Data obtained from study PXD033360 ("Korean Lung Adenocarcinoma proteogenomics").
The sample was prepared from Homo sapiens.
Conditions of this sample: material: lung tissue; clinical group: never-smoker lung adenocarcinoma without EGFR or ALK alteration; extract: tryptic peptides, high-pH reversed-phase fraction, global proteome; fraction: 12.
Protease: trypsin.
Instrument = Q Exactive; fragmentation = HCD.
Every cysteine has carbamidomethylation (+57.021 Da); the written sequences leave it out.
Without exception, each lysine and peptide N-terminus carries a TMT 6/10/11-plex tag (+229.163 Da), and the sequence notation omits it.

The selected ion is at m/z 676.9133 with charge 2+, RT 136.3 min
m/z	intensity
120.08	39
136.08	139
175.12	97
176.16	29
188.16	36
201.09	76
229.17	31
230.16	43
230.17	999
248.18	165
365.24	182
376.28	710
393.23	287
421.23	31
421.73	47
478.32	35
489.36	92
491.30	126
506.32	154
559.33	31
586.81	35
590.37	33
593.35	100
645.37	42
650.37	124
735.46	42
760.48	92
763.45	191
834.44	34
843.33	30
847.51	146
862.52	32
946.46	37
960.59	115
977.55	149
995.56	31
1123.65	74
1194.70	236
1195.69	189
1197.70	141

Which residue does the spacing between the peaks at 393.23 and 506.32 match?
The spacing of 113.09 matches leucine or isoleucine (L/I), whose residue mass is 113.08.

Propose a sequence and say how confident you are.
YLSGLVDK (firm)

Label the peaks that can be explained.
imm. Y 136.08, tag ion 230.17, a1 365.24, y1 376.28, b1 393.23, a2 478.32, y2 491.30, b2 506.32, y3 590.37, b3 593.35, b4 650.37, a5 735.46, y5 760.48, b5 763.45, y6 847.51, b6 862.52, y7 960.59, b7 977.55

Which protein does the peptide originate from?
Phosphatidylinositol 4-kinase alpha (PI4KA, P42356), residues 989 to 996.

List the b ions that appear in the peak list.
b1, b2, b3, b4, b5, b6 and b7.

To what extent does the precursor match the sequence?
Since the calculated m/z is 676.9131, the error works out to +0.3 ppm.

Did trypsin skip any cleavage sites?
No.